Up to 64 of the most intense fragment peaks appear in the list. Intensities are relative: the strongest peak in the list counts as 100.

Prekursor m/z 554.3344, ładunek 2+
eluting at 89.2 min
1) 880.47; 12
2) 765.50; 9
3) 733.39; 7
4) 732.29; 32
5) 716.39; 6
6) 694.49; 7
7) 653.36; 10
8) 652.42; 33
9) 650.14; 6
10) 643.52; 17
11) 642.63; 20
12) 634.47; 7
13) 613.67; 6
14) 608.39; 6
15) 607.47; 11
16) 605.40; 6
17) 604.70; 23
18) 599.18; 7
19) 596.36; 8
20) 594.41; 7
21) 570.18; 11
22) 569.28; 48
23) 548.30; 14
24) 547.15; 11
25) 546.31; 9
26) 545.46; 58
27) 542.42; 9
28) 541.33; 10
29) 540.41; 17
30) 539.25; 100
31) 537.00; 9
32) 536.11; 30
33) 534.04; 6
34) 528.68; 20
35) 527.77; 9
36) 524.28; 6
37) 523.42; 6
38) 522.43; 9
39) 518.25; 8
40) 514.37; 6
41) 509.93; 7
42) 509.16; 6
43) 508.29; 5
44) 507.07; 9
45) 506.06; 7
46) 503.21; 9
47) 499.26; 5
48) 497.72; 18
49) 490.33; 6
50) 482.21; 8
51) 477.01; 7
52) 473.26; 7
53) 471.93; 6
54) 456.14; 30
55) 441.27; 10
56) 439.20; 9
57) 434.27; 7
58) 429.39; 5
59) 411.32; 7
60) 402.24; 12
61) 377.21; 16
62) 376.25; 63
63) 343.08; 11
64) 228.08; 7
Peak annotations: 376.25 [y(1)] | 539.25 [y(2)] | 652.42 [y(3)] | 765.50 [y(4)] | 880.47 [y(5)] | 228.08 [b(2)] | 343.08 [b(3)] | 456.14 [b(4)] | 569.28 [b(5)] | 732.29 [b(6)] | 439.20 [b(4)-NH3] | 545.46 [parent-H2O(2+)] | 377.21 [y(1) M+1] | 540.41 [y(2) M+1] | 570.18 [b(5) M+1] | 653.36 [y(3) M+1] | 733.39 [b(6) M+1]
ID: NLDLLYK(tmt) [99%]
PTMs: a TMT 6/10/11-plex tag on K7
Precursor mass error: +0.4 ppm
Share of listed intensity explained: 52%
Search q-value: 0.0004
Precursor neutral mass: 1106.654 Da

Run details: Sample source (organism): Homo sapiens. Sample conditions: strain: SH-SY5Y; material: cell lysate; extract: streptavidin enrichment of probe-labelled proteins. Enzymatic digestion was performed using trypsin. The instrument was Orbitrap Fusion Lumos, and the fragmentation method was CID. Fragment m/z values are accurate only to about 0.5.